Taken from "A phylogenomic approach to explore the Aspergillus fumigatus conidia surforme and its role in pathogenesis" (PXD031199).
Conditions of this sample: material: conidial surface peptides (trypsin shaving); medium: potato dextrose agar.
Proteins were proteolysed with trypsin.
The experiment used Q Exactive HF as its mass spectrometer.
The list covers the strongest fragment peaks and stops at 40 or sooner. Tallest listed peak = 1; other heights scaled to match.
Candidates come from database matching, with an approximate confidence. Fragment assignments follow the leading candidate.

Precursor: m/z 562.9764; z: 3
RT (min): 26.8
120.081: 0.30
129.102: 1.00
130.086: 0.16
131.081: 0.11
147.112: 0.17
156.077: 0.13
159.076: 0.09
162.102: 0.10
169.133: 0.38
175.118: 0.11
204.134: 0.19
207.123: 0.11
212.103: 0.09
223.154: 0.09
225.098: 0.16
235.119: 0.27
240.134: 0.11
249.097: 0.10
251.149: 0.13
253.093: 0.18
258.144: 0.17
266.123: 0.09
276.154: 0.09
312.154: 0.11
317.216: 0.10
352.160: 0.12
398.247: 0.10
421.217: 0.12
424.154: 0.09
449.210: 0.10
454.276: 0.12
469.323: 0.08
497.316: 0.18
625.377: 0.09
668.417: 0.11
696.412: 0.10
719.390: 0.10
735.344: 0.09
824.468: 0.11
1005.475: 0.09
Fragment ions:
  129.102 y1-H2O
  130.086 y1-NH3
  147.112 y1
  258.144 y2-H2O
  276.154 y2
  398.247 b3
  469.323 a4
  497.316 b4
  625.377 b5
  668.417 a6
  696.412 b6
  735.344 y7
  824.468 b7
Top hit: RQLVQAQKSASVDEK
Match confidence: confident
Chemical formula: C70H123N23O25 | Monoisotopic mass: 1685.9060 Da | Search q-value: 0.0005 | Protein match: 60S ribosomal protein L16 (ALT_8515, A0AAN4TEU9) | Residues: 178-192 | Observed mass: 1685.907 Da | Residues whose order the peaks leave open: R1-L3, S9-D13